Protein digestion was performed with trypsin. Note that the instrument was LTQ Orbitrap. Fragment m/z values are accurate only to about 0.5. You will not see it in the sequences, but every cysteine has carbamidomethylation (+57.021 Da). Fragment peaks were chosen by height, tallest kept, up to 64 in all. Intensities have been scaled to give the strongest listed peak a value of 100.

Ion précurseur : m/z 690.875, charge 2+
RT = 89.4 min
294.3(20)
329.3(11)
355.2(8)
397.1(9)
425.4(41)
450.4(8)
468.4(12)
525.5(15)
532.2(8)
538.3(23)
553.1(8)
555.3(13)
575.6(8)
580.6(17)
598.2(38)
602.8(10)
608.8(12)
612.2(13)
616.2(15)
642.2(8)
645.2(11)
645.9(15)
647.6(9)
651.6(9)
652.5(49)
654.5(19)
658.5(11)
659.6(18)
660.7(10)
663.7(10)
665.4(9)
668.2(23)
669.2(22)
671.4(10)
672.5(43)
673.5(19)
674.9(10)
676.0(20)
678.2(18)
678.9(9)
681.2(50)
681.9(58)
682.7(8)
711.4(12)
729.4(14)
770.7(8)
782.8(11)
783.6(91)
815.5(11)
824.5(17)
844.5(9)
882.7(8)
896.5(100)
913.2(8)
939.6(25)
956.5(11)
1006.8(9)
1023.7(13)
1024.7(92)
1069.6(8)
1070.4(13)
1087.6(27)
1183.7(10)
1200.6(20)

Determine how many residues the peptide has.
12 amino acid residues.

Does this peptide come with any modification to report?
Yes: a heavy SILAC label on R12.

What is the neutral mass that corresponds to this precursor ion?
The calculation (m/z − 1.00728) × 2 returns 1379.735 Da.

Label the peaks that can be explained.
y2 +LR(+6.02)	294.3
y3 +M	425.4
y4 +L	538.3
y5 +N	652.5
y6 +M	783.6
y7 +L	896.5
y8 +Q	1024.7
b7	729.4
b9 +NL	956.5
b10 +M	1087.6
b11 +L	1200.6
b5-17	468.4
b7-18	711.4
b9-17	939.6
b10-18	1069.6
b11-17	1183.7
a4	329.3
b6 or y10(2+)	598.2
prec-18(2+)	681.9

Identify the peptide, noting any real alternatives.
GEGLQLMNLMLR(+6.02)
Reliability: near certain
Lower-ranked matches: none

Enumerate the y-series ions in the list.
y2, y3, y4, y5, y6, y7 and y8.